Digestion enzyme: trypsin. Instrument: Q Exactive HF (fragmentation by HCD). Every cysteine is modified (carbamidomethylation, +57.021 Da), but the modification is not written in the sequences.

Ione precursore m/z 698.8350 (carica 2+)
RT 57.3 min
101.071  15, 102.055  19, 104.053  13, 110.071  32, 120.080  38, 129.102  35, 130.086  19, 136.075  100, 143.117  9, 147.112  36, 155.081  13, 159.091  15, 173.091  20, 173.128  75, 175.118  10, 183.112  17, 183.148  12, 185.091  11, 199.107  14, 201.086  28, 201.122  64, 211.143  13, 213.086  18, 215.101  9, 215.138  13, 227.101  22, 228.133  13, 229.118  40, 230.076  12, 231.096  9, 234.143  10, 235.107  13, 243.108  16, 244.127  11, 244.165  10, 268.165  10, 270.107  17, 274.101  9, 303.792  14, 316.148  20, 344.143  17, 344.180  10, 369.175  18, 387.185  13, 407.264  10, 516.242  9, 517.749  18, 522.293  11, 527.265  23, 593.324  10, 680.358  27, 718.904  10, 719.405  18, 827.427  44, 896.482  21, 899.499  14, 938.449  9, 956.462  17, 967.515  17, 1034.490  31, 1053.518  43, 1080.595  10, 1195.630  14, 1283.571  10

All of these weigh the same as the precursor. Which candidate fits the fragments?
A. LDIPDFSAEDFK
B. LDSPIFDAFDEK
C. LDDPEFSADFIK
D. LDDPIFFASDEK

C (LDDPEFSADFIK).

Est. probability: 99%
Assigned peaks: 147.11 -> y1, 407.26 -> y3, 522.29 -> y4, 593.32 -> y5, 680.36 -> y6, 827.43 -> y7, 956.46 -> y8, 1053.52 -> y9, 527.27 -> y9^2+, 1283.57 -> y11, 229.12 -> b2, 344.14 -> b3, 129.10 -> y1-H2O, 130.09 -> y1-NH3, 938.45 -> y8-H2O, 201.12 -> a2, 316.15 -> a3, 274.10 -> int SAD, 102.06 -> E immonium, 120.08 -> F immonium